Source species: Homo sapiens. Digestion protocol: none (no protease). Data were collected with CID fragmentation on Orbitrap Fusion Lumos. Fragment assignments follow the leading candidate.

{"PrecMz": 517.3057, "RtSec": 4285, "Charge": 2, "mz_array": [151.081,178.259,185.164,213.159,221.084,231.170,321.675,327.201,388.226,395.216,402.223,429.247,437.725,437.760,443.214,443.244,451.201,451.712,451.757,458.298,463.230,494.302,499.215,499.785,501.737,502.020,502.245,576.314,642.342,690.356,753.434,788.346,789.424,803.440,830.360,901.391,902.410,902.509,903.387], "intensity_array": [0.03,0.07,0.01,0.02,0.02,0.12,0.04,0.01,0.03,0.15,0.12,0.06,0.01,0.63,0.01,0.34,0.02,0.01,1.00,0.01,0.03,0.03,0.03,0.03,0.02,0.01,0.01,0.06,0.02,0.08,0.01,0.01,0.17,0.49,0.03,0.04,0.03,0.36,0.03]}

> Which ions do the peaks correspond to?
y2 +VL at 231.170; y4 +NI at 458.298; b4 at 463.230; b5 +I at 576.314; b6 +N at 690.356; b7 +I at 803.440; b7^2 at 402.223; b8 +V at 902.509; b8^2 at 451.757; y2-18 at 213.159; b8-17^2 at 443.244; internal NIV at 327.201

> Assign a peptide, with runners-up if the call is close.
LPDHINIVL
Match probability: 0.99

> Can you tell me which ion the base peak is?
Assignment for m/z 451.757: b8^2, i.e. the first 8 residues (LPDHINIV), charge 2+.

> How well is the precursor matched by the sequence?
Compared with the calculated m/z (517.3057), the error amounts to +0.1 ppm.